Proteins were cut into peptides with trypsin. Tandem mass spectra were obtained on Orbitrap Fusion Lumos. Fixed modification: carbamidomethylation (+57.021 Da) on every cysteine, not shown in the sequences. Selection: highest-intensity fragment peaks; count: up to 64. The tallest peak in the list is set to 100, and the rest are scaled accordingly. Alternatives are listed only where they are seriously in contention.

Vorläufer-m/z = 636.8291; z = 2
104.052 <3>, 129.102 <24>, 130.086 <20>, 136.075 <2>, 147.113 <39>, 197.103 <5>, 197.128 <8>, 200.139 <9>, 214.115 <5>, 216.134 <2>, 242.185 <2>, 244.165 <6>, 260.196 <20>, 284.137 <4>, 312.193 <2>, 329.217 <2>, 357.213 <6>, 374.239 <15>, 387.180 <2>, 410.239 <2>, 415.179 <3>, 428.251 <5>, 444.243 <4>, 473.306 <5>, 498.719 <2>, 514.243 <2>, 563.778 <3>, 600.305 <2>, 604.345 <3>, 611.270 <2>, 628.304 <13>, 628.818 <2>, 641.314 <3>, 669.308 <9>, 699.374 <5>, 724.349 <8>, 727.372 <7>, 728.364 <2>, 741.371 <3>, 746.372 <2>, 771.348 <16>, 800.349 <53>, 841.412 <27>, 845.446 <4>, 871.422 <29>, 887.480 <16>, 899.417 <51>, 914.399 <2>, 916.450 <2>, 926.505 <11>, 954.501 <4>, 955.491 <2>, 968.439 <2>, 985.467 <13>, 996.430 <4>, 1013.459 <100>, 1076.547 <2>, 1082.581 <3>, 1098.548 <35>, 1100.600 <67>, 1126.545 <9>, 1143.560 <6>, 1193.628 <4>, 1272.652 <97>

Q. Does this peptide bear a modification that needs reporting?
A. No, none.

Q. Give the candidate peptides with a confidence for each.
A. GDGRPWMVNIK (prob. 99%)

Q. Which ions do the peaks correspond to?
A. M immonium at 104.052, y1-H2O+ at 129.102, y1-NH3+ at 130.086, y1+ at 147.113, y2-H2O+ at 242.185, y2+ at 260.196, PW internal at 284.137, y3-NH3+ at 357.213, y3+ at 374.239, PWM internal at 415.179, y7++ at 444.243, y4+ at 473.306, b9-NH3++ at 498.719, PWMV internal at 514.243, b10++ at 563.778, y5+ at 604.345, a6+ at 641.314, b6+ at 669.308, PWMVNI internal at 741.371, b7+ at 800.349, a8+ at 871.422, y7+ at 887.480, b8+ at 899.417, a9+ at 985.467, b9-NH3+ at 996.430, b9+ at 1013.459, a10+ at 1098.548, y9+ at 1100.600, b10+ at 1126.545, parent+ at 1272.652

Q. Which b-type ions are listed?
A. b6, b7, b8, b9 and b10.